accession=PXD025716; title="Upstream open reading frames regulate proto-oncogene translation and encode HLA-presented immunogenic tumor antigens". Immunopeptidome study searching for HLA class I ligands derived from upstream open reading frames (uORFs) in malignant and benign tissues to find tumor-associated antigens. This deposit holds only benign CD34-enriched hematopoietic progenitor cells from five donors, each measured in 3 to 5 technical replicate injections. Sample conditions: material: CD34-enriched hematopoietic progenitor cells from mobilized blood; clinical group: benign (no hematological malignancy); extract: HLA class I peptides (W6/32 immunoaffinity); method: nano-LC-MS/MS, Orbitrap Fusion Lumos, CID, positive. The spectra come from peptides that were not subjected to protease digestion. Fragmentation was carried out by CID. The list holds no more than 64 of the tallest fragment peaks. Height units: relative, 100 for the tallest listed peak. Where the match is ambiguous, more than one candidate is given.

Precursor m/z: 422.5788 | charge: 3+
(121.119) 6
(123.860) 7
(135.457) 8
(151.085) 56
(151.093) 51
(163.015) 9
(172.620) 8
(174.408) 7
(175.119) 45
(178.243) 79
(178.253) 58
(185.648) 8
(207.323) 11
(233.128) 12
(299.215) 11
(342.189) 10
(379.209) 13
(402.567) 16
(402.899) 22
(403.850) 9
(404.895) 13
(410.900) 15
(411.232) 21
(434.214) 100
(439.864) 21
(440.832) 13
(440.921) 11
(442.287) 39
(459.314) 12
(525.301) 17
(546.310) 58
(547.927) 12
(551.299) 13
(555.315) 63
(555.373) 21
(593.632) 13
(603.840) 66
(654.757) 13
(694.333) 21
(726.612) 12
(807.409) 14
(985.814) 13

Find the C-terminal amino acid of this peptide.
R = arginine.

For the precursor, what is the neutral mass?
The calculation (m/z − 1.00728) × 3 returns 1264.715 Da.

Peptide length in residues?
It contains 9 residues.

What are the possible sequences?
{"RYNPYLKRR": "99%"}

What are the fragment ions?
y1	175.119
b3	434.214
y3-NH3	442.287
y3	459.314
b8++	546.310
y8++	555.315
y4-NH3	555.373
b5	694.333
b6	807.409

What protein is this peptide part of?
Nibrin (NBN, O60934), residues 745 to 753.

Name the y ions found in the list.
y1, y3 and y8.

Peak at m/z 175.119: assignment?
What appears at m/z 175.119 is y1, namely the last residue (R), charge 1+.

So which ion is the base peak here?
m/z 434.214 is b3: the first 3 residues (RYN), charge 1+.